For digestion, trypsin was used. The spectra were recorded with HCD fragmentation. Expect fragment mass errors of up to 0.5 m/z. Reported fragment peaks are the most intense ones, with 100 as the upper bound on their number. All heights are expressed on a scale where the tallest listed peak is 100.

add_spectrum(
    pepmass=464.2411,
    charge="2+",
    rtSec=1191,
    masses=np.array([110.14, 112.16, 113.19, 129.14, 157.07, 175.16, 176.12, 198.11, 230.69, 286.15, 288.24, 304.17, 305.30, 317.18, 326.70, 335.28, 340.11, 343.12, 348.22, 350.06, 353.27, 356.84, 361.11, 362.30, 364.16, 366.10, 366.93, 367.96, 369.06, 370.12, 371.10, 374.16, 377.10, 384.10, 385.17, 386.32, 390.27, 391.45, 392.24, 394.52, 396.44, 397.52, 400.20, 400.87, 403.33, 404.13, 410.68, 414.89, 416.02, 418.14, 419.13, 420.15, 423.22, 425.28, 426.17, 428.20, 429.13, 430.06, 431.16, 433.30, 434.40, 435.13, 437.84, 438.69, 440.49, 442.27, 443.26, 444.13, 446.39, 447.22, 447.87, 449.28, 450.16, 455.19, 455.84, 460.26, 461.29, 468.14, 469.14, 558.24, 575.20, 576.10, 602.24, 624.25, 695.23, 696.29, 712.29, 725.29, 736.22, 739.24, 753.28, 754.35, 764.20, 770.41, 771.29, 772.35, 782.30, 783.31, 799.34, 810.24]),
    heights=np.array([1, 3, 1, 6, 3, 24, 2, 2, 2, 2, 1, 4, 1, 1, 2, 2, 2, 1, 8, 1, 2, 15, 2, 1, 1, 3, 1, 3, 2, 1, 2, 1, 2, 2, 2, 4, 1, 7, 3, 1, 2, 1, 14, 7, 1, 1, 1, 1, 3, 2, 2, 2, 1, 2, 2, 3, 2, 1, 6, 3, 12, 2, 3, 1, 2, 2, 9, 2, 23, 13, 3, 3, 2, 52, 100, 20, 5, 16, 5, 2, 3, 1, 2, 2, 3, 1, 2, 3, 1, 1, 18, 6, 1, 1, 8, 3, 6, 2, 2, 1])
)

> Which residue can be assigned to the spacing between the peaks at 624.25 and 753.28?
The residue matching the gap of 129.03 is glutamate (E), residue mass 129.04.

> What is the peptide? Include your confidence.
KSHDRER
Chance of being right: 99%

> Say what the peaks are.
175.16 y(1)+ | 304.17 y(2)+ | 460.26 y(3)+ | 575.20 y(4)+ | 356.84 y(5)++ | 799.34 y(6)+ | 400.20 y(6)++ | 353.27 b(3)+ | 468.14 b(4)+ | 624.25 b(5)+ | 753.28 b(6)+ | 157.07 y(1)-H2O+ | 286.15 y(2)-H2O+ | 443.26 y(3)-NH3+ | 558.24 y(4)-NH3+ | 198.11 b(2)-H2O+ | 455.19 prec-H2O++ | 444.13 y(3)-NH3+ 13C | 461.29 y(3)+ 13C | 469.14 b(4)+ 13C | 576.10 y(4)+ 13C | 754.35 b(6)+ 13C

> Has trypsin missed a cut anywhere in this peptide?
Yes; the enzyme missed 2, after K1 and R5.

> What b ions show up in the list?
b3, b4, b5 and b6.

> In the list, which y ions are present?
y1, y2, y3, y4, y5 and y6.

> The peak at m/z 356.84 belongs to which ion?
The annotation at m/z 356.84 is y(5)++, which stands for the last 5 residues (HDRER), charge 2+.